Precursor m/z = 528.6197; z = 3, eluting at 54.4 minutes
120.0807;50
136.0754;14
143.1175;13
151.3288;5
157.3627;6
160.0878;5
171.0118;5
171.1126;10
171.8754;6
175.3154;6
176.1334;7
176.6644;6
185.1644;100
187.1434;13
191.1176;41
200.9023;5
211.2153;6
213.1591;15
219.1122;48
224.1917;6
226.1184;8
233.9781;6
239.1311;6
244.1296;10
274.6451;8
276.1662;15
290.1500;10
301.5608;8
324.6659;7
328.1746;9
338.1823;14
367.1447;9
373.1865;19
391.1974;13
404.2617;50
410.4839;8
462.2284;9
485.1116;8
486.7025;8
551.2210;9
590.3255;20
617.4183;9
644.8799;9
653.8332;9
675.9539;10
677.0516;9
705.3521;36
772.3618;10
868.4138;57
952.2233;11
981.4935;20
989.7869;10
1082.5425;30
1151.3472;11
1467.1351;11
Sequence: IVFAATIYDADTRK
Match confidence: 0.99
Competing matches: nothing close
Calculated mass: 1582.8355 Da; Bonds covered: 7 of 13; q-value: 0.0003; Protein match: Chemical-damaging agent resistance protein C (THSYN_05180, A0A2K8UGK8); Location: 105-118; Precursor neutral mass: 1582.837 Da
What each peak is:
404.2617 y3
590.3255 y5
705.3521 y6
868.4138 y7
981.4935 y8
1082.5425 y9
213.1591 b2
185.1644 a2
191.1176 FA-CO internal
219.1122 FA internal
226.1184 AAT-H2O internal
244.1296 AAT internal
290.1500 FAA internal
391.1974 FAAT internal
120.0807 imm(F)
136.0754 imm(Y)

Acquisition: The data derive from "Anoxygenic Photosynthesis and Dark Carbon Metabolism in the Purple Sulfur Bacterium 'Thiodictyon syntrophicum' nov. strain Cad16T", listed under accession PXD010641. Organism: Candidatus Thiodictyon syntrophicum str. Cad16. Purple sulfur bacterium str. Cad16T cultures were incubated in dialysis bags in the Lake Cadagno chemocline for three months. Samples were taken during day (light) and night (dark) to compare the proteome by label-free quantitative proteomics. Conditions of this sample: strain: Cad16T; genome: GCA_002813775.1; material: cells from in situ dialysis bag culture; medium: autotrophic Pfennig's medium II; setting: Lake Cadagno chemocline, in situ. enzyme=trypsin. Instrument: Q Exactive, HCD.